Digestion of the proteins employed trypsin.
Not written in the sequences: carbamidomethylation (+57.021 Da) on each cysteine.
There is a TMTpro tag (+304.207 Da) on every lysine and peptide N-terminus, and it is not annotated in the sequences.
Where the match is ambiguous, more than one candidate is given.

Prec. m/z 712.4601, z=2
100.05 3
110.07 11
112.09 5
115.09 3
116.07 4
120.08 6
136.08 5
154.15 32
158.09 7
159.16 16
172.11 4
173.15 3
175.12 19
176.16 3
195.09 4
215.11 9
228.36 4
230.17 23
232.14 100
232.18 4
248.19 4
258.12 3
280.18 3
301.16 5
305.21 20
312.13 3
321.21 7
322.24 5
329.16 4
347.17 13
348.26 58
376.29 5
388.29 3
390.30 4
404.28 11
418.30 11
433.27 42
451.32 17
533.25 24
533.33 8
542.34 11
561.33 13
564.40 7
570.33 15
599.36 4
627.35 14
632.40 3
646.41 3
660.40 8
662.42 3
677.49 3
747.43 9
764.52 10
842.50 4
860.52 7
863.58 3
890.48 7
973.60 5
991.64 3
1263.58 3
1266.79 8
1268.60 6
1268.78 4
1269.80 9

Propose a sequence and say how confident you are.
#1 QQVSLLK (firm)

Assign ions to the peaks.
305.21 -> cleaved tag | 433.27 -> b1 | 451.32 -> y1 | 561.33 -> b2 | 564.40 -> y2 | 632.40 -> a3 | 660.40 -> b3 | 677.49 -> y3 | 747.43 -> b4 | 764.52 -> y4 | 842.50 -> b5-18 | 860.52 -> b5 | 863.58 -> y5 | 973.60 -> b6 | 991.64 -> y6

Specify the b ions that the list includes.
b1, b2, b3, b4, b5 and b6.

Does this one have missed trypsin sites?
None.